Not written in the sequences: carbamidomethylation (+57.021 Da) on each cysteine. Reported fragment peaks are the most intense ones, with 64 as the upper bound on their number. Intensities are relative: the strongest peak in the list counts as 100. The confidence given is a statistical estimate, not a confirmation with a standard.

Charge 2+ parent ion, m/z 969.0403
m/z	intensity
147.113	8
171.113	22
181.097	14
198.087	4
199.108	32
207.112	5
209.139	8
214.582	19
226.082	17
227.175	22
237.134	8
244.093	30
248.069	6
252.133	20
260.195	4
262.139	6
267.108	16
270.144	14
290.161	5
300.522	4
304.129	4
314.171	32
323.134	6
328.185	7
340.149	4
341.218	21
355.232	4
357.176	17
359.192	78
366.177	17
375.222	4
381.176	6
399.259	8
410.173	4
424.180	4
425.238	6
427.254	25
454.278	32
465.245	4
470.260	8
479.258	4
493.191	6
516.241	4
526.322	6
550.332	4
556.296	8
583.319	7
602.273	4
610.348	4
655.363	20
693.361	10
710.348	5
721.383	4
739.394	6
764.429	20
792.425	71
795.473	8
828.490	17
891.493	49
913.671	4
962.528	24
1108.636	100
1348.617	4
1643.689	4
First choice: AELLNYIDLPVLELHGK, probability 0.45; anything else, probability 0.55
Measured neutral mass: 1936.066 Da
Peak identities: 147.113: y1+ | 314.171: b3+ | 399.259: a4+ | 427.254: b4+ | 454.278: y4+ | 583.319: y5+ | 795.473: y7+

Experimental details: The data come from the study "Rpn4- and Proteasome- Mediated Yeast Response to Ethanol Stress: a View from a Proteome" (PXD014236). Species of origin: Saccharomyces cerevisiae. Conditions of this sample: medium: YPD. The protein sample was treated with trypsin for digestion. Note that the instrument was Q Exactive HF.